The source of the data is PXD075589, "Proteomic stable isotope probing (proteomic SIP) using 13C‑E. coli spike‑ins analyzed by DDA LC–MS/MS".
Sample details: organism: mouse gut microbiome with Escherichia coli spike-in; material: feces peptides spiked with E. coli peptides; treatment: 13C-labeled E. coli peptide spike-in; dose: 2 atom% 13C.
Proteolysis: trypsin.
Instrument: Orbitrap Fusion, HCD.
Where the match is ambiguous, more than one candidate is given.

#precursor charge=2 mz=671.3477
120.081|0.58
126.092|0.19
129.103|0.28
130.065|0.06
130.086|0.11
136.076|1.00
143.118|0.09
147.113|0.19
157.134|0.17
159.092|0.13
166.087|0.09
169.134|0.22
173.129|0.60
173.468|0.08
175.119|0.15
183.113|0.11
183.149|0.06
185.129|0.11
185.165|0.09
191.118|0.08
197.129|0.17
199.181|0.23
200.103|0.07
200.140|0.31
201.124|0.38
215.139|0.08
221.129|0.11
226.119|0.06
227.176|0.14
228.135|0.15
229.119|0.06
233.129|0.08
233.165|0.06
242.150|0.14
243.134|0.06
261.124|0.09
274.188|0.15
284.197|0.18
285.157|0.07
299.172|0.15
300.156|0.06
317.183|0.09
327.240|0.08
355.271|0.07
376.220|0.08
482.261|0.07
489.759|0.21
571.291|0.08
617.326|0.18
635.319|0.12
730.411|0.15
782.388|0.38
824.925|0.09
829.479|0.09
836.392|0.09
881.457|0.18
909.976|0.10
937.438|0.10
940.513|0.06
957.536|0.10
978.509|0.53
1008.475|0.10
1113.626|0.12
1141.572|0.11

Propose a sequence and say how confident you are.
  SIYPVFC[+57.0215]VSAAK (0.99)

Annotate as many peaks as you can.
Imm-F at 120.08 | y1-H2O+ at 129.10 | y1-NH3+ at 130.09 | Imm-Y at 136.08 | y1+ at 147.11 | internal-PV-CO at 169.13 | a2+ at 173.13 | b2-H2O+ at 183.11 | internal-PV at 197.13 | y2-H2O+ at 200.14 | b2+ at 201.12 | internal-YP-CO at 233.13 | internal-YP at 261.12 | y4+ at 376.22 | y9++ at 489.76 | y10++ at 571.29 | y6+ at 635.32 | y7+ at 782.39 | y8+ at 881.46 | y9+ at 978.51 | y10+ at 1141.57

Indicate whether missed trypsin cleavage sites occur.
Zero.

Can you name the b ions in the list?
b2.